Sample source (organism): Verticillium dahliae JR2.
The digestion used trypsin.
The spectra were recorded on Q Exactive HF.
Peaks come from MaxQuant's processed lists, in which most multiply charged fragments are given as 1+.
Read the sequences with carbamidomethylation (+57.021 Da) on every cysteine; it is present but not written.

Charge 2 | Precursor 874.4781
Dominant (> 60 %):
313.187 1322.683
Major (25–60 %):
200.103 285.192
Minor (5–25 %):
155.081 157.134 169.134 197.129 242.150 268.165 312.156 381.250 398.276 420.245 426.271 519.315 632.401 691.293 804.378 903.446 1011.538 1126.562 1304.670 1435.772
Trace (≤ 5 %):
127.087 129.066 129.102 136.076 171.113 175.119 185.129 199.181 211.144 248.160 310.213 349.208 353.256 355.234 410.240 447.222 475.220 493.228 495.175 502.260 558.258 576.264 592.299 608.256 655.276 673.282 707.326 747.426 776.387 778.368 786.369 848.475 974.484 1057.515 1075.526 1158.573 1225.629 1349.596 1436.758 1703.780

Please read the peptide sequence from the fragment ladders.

The precursor sits at m/z 874.4781 with charge 2+, so the neutral mass is 1746.942 Da.

y-ion ladder, read starting at the C-terminus, from H2O plus a proton (19.018):
y2 248.160: +229.142 = tentatively K + T, order unknown
y3 349.208: +101.048 = T
y4 420.245: +71.037 = A
y5 519.315: +99.070 = V
y6 632.401: +113.086 = L/I
y7 747.426: +115.025 = D
y8 848.475: +101.049 = T
y9 1011.538: +163.063 = Y
y10 1126.562: +115.024 = D
y11 1225.629: +99.067 = V
y12 1322.683: +97.054 = P
y13 1435.772: +113.089 = L/I
From: last y ion; to: whole peptide (MH+); difference: 312.18 = a gap (residues unknown)

Here is the b series, read from the N-terminus and starting from a proton (1.007):
b ion 129.066: +128.059 = tentatively Q, or A + G, order unknown
b ion 200.103: +71.037 = A
b ion 313.187: +113.084 = L/I
b ion 426.271: +113.084 = L/I

The steps fix (128.059 Da)ALLPVDYTDLVAT(229.142 Da), where a mass stands for residues that they leave open. I and L are not distinguished.

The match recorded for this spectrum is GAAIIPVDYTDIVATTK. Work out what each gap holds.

GA accounts for the 128.059 gap (calc. 128.059).
TK accounts for the 229.142 gap (calc. 229.143).
The peptide's calculated mass is 1746.940 Da.

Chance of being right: 99%
Fragment assignments: b2 at 129.066, y1-H2O at 129.102, immonium Y at 136.076, internal AI-CO at 157.134, internal PV-CO at 169.134, internal VA at 171.113, internal AI at 185.129, internal PV at 197.129, b3 at 200.103, internal IP at 211.144, y2 at 248.160, a4 at 285.192, internal IPV at 310.213, internal PVD at 312.156, b4 at 313.187, y3 at 349.208, a5 at 398.276, y4 at 420.245, b5 at 426.271, internal PVDY at 475.220, internal YTDI at 493.228, internal DYTD at 495.175, y5 at 519.315, internal PVDYT at 576.264, y6 at 632.401, internal PVDYTD at 691.293, y7 at 747.426, y8 at 848.475, y9 at 1011.538, y10 at 1126.562, y11 at 1225.629, y12-H2O at 1304.670, y12 at 1322.683, y13 at 1435.772